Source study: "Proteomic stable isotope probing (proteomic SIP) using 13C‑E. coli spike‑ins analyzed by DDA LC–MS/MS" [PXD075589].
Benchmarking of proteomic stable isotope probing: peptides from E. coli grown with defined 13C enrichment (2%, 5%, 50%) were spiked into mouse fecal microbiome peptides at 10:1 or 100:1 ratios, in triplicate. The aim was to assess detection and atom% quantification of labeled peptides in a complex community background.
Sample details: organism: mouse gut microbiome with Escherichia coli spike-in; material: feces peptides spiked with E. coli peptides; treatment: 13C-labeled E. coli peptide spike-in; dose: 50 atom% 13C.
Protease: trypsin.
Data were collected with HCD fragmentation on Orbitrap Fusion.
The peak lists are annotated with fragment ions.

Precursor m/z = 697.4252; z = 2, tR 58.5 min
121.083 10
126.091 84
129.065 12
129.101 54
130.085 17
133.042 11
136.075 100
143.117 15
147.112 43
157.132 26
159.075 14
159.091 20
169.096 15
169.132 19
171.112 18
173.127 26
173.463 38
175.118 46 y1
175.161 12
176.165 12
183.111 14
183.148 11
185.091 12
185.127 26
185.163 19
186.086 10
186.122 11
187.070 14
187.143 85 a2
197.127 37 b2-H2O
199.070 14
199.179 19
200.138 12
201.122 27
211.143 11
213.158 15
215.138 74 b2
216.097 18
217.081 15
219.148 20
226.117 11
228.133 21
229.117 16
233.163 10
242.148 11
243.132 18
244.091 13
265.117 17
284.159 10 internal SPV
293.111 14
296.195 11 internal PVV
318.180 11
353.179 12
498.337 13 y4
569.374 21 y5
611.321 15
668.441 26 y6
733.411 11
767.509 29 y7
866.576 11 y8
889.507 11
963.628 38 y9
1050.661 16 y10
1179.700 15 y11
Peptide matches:
1) TLESPVVVAPILR, very strong
Modifications: none
Calculated mass: 1392.8341 Da
Intensity explained: 30%
Observed mass: 1392.836 Da
Residues the ladder does not order: T1-L2, P10-L12